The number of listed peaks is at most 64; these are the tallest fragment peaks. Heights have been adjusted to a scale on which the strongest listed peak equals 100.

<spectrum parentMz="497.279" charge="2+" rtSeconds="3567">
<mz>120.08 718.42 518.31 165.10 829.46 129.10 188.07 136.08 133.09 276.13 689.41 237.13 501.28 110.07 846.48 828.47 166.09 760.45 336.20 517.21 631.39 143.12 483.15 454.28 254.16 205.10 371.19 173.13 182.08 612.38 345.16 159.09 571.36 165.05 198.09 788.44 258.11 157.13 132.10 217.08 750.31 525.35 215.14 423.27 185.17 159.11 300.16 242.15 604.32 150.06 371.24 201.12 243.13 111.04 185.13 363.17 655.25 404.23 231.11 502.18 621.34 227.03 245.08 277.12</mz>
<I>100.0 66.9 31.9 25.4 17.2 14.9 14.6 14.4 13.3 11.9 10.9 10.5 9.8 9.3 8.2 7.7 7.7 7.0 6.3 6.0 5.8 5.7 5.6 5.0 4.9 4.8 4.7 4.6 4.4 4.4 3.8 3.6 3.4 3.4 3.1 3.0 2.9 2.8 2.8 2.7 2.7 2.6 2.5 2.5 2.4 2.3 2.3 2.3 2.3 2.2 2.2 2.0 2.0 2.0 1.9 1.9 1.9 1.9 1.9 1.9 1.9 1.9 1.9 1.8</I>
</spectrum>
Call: FQSIPRVF (prob. 99%)
Mods: none; Formula: C48H72N12O11; Monoisotopic mass: 992.5444 Da; Matched intensity: 55%; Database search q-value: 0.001; Taxon: Homo sapiens; Neutral mass: 992.543 Da
Labelled peaks: 120.08 [F immonium]; 166.09 [y1]; 173.13 [internal-SI-CO]; 201.12 [internal-SI]; 254.16 [internal-PR]; 276.13 [b2]; 345.16 [b3-H2O]; 363.17 [b3]; 404.23 [y3-NH3]; 454.28 [internal-SIPR]; 501.28 [y4-NH3]; 518.31 [y4]; 631.39 [y5]; 718.42 [y6]; 828.47 [b7]; 829.46 [y7-NH3]; 846.48 [y7]

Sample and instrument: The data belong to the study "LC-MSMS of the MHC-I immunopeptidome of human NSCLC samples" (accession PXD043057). The origin of the sample is Homo sapiens. Conditions of this sample: material: lung tumor tissue; clinical group: non-small cell lung carcinoma; extract: MHC class I immunoprecipitation (W6/32), eluted peptides. Was there a digestion step? No, the peptides were measured without protease treatment. These spectra were measured on orbitrap.